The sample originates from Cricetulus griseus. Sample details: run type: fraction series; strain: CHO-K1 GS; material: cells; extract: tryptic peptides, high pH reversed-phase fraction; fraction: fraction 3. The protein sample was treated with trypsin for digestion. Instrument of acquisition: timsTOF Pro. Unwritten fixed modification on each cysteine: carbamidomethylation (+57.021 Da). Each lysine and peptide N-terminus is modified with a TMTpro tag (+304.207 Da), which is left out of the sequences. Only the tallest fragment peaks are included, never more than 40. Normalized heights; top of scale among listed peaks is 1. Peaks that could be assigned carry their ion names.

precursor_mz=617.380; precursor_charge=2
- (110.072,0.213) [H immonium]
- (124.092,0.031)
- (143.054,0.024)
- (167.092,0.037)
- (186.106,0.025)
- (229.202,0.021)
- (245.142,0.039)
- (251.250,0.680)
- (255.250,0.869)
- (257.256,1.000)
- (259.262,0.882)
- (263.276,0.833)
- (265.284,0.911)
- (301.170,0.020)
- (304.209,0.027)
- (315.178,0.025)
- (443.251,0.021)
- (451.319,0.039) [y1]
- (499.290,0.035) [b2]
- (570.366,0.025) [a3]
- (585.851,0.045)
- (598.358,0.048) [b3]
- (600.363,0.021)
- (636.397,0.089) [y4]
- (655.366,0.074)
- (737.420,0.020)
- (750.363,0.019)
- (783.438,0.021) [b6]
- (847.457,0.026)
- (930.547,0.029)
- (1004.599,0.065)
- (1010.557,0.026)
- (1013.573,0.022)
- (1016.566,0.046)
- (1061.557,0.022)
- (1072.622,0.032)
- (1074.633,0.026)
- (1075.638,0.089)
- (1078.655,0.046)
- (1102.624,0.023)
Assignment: GHVGGAK
Confidence: 0.80